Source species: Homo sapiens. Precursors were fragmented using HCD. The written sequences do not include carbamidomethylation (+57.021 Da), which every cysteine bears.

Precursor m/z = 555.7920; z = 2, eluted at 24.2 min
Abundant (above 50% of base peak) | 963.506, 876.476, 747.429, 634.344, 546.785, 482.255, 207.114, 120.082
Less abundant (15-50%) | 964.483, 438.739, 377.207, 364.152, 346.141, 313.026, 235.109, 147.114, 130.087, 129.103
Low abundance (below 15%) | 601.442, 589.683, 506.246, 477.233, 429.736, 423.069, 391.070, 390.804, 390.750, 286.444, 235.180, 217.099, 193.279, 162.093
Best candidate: FSELKETEK
Estimated confidence: secure, 99%
Formula: C49H79N11O18 | Calculated mass: 1109.5605 Da | Precursor mass error: +8.1 ppm | Explained intensity: 86% | Bond coverage: 7 of 8 | Taxon: Homo sapiens
Assigned peaks: 147.114 is y1; 377.207 is y3; 506.246 is y4; 634.344 is y5; 747.429 is y6; 876.476 is y7; 438.739 is y7²⁺; 963.506 is y8; 482.255 is y8²⁺; 235.109 is b2; 364.152 is b3; 477.233 is b4; 129.103 is y1-H2O; 130.087 is y1-NH3; 429.736 is y7-H2O²⁺; 217.099 is b2-H2O; 346.141 is b3-H2O; 207.114 is a2; 546.785 is precursor-H2O²⁺; 120.082 is Imm-F